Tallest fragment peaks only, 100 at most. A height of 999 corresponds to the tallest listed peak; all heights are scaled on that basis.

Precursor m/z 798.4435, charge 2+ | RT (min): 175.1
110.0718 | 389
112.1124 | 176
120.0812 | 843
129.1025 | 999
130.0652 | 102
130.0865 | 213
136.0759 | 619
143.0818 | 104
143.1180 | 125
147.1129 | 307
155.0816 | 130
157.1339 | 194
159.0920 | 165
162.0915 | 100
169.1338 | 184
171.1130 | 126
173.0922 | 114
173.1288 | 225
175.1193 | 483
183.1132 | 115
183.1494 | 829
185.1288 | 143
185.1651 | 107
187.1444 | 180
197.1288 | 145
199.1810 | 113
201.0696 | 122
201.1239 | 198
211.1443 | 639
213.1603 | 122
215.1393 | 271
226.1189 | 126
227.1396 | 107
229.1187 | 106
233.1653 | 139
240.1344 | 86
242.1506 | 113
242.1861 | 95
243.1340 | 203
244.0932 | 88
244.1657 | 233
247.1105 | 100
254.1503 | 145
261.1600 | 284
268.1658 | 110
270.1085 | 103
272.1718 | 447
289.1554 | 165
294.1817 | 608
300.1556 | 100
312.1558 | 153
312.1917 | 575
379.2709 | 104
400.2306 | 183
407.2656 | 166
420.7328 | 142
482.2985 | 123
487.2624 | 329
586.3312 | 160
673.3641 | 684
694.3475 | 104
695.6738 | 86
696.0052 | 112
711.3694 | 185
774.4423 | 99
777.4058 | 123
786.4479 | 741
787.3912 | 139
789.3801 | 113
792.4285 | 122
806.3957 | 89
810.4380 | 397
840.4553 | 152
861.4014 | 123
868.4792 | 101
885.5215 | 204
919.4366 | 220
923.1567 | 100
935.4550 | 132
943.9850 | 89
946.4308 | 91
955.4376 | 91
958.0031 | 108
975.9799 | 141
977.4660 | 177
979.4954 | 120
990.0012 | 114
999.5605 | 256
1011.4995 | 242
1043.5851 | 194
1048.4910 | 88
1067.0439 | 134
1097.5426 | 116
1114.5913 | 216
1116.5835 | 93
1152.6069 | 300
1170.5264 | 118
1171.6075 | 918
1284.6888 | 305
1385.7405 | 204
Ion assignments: 143.12 = int LG-CO | 171.11 = int LG | 173.13 = int LS-CO | 175.12 = y1 | 183.11 = int LS-H2O | 183.15 = a2 | 185.17 = int VL-CO | 187.14 = int LT-CO | 197.13 = int LT-H2O | 201.12 = int LS | 211.14 = b2 | 213.16 = int VL | 215.14 = int LT | 226.12 = int QP | 272.17 = y2 | 294.18 = b3-H2O | 312.19 = b3 | 400.23 = y3 | 407.27 = b4-H2O | 482.30 = b5 | 487.26 = y4 | 586.33 = y5 | 673.36 = y6 | 694.35 = b7-NH3 | 711.37 = b7 | 786.45 = y7 | 792.43 = b8-H2O | 810.44 = b8 | 885.52 = y8 | 999.56 = y9 | 1114.59 = y10 | 1171.61 = y11 | 1284.69 = y12 | 1385.74 = y13
Proposed peptide: [+26.0157]-ALTLGDNVLSVSQPR
Assignment confidence: likely, 80%
Other candidates: other (unlikely, 20%)
Observed mass: 1594.872 Da

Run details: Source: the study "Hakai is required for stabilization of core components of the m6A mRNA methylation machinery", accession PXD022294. Sample: Drosophila melanogaster. Sample details: strain: S2R+; material: cells; genotype: control knockdown (lacZ dsRNA). Digestion enzyme: trypsin. The peptide ions were fragmented by HCD; the mass spectrometer was Q Exactive Plus.